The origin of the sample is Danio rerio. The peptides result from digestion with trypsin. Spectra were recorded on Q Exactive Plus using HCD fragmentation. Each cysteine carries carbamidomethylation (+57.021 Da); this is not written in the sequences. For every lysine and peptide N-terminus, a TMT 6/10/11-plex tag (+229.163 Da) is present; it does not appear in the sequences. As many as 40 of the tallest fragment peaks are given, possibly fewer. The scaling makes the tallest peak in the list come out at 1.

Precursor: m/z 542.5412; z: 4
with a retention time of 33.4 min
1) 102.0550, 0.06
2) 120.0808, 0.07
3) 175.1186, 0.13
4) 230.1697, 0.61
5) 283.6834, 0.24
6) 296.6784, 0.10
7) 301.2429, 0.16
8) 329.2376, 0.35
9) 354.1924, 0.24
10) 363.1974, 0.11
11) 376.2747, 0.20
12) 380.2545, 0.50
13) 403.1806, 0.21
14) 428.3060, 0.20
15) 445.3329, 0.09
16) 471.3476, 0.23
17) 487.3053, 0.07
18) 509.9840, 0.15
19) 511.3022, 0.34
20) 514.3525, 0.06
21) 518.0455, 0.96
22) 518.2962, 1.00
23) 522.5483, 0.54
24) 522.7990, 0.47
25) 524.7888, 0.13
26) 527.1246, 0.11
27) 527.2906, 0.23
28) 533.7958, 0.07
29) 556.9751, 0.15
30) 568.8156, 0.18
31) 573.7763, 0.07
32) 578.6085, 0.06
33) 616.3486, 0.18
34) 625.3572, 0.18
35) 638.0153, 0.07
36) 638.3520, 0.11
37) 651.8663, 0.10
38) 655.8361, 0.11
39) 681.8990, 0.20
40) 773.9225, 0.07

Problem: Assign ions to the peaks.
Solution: y1 +R (175.1186); y4^2 +NLK (380.2545); y6^2 +FD (511.3022); y7^2 +D (568.8156); y8^2 +I (625.3572); y9^2 +L (681.8990); b4^2 (403.1806); b7^2 +LID (573.7763); y8-H2O^2 (616.3486); y11-H3PO4^2 (773.9225); b3-H3PO4^2 (296.6784); b4-H3PO4^2 (354.1924); b7-H3PO4^2 (524.7888); b9-H3PO4^2 (655.8361); precursor-H3PO4^4 (518.0455); internal LK (471.3476); immonium F (120.0808); intact tag (230.1697); precursor-H3PO4^4 iso1 (518.2962)

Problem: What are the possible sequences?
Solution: HRS[+79.9663]DLIDFDNLKR (confidence 99%)

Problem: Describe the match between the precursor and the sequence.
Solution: m/z (calc) = 542.5411; error = +0.2 ppm.

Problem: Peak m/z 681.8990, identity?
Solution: The signal at m/z 681.8990 corresponds to y9^2, namely the last 9 residues (LIDFDNLKR), charge 2+.